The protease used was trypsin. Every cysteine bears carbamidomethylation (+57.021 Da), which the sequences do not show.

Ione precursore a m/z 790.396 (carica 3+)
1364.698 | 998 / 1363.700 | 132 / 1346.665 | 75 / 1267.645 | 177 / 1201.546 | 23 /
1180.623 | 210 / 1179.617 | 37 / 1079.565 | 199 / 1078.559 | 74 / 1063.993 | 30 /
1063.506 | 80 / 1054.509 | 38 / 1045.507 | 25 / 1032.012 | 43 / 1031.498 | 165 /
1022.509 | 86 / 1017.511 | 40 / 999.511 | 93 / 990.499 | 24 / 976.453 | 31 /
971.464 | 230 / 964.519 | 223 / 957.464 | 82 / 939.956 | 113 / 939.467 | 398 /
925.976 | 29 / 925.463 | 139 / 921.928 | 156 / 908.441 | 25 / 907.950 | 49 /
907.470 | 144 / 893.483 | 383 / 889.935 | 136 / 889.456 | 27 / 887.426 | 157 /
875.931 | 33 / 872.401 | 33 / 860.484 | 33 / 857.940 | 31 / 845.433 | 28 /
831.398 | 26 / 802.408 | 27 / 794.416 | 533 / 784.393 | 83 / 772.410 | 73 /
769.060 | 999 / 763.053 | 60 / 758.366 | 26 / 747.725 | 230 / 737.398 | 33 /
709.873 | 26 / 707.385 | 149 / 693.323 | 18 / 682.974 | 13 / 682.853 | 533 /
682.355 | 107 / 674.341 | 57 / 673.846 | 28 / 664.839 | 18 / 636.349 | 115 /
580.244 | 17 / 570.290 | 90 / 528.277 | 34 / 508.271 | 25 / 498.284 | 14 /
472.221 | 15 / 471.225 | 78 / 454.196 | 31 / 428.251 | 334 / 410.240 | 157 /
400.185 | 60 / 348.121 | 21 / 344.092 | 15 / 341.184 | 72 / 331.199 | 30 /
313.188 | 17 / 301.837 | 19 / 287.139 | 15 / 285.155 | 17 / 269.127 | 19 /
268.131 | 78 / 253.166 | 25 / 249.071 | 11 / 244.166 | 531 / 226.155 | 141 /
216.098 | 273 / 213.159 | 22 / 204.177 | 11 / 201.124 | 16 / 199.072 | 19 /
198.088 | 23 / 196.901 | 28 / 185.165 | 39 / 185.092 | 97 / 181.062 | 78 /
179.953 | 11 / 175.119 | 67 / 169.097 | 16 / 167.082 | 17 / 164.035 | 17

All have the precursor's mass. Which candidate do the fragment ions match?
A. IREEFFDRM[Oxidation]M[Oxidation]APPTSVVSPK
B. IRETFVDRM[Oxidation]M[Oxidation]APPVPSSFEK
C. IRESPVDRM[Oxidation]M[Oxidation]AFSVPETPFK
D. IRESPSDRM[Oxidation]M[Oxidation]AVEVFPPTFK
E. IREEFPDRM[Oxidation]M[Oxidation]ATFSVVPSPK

E.

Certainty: almost certain, 99%
Fragment annotation: 769.060 precursor-CH4SO^3, 244.166 y2, 428.251 y4, 971.464 b16^2, 410.240 y4-H2O, 887.426 b7, 921.928 b15^2, 226.155 y2-H2O, 784.393 precursor-H2O^3, 1063.506 b18^2, 772.410 b6, 1054.509 b18-H2O^2, 1179.617 y11, 528.277 b4, 872.401 b14^2, 860.484 y8, 331.199 y3, 508.271 y10-NH3^2, 253.166 b2-NH3, 313.188 y3-H2O
Probable second peptide in the scan: SQPSTNAVSASNLFR/2 at m/z 789.90, with 175.119 y1, 216.098 b2, 400.185 b4, 636.349 y5, 707.385 y6, 794.416 y7, 893.483 y8, 964.519 y9, 1078.559 y10, 1363.700 y13